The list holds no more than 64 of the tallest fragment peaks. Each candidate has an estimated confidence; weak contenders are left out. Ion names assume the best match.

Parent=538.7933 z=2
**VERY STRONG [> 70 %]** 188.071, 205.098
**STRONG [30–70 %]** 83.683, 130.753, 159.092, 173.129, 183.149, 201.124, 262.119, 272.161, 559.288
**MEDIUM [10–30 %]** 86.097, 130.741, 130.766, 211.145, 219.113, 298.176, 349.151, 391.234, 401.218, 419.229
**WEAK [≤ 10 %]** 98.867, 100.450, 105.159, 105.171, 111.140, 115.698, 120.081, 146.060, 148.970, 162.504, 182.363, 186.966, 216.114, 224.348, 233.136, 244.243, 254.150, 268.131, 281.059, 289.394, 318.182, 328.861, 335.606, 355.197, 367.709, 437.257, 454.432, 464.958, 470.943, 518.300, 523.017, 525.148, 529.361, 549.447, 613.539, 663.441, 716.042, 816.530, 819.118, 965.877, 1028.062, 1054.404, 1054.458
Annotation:
- y1 +W, 205.098
- y2 +G, 262.119
- y3 +S, 349.151
- y5 +PI, 559.288
- b2 +TV, 201.124
- b3 +A, 272.161
- b4 +F, 419.229
- b5 +V, 518.300
- b3-H2O, 254.150
- b4-H2O, 401.218
- a2, 173.129
- a4, 391.234
- int. PI-CO, 183.149
- int. PI, 211.145
- int. AF, 219.113
- int. PIS, 298.176
- int. VAF, 318.182
- int. PISG, 355.197
- L/I immonium, 86.097
- F immonium, 120.081
- W immonium, 159.092
Candidate: TVAFVPISGW [almost certain, 99%]
Share of listed intensity explained: 60%; Stretches of unproven order: T1-V2, P6-I7

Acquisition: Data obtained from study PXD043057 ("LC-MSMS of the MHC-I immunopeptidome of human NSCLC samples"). The specimen is from Homo sapiens. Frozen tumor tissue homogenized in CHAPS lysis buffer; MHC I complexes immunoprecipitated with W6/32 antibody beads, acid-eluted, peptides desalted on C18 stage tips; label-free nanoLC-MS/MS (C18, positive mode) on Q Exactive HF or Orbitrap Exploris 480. Conditions of this sample: material: lung tumor tissue; clinical group: non-small cell lung carcinoma; extract: MHC class I immunoprecipitation (W6/32), eluted peptides. No protease was used to prepare these peptides.